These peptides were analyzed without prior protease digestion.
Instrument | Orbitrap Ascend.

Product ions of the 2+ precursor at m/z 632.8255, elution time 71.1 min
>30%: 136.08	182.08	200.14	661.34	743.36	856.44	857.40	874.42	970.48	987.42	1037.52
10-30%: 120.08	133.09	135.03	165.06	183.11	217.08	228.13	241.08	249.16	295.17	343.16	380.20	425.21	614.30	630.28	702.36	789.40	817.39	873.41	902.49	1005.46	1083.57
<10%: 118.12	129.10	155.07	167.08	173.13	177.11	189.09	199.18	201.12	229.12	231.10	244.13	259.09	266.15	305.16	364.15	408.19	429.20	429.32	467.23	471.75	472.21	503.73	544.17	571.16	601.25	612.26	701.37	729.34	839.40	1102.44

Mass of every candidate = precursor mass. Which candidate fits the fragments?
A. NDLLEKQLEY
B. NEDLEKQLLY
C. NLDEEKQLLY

C, that is, NLDEEKQLLY.

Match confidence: 0.99
Peaks accounted for: 970.48 -> b8 | 200.14 -> a2 | 1037.52 -> y8 | 136.08 -> imm(Y) | 857.40 -> b7 | 182.08 -> y1 | 228.13 -> b2 | 295.17 -> y2 | 1083.57 -> b9 | 241.08 -> internal EE-H2O | 343.16 -> b3 | 429.20 -> b7 2+ | 839.40 -> b7-H2O | 201.12 -> internal LD-CO | 729.34 -> b6 | 601.25 -> b5 | 259.09 -> internal EE | 231.10 -> internal EE-CO | 472.21 -> b4 | 229.12 -> internal LD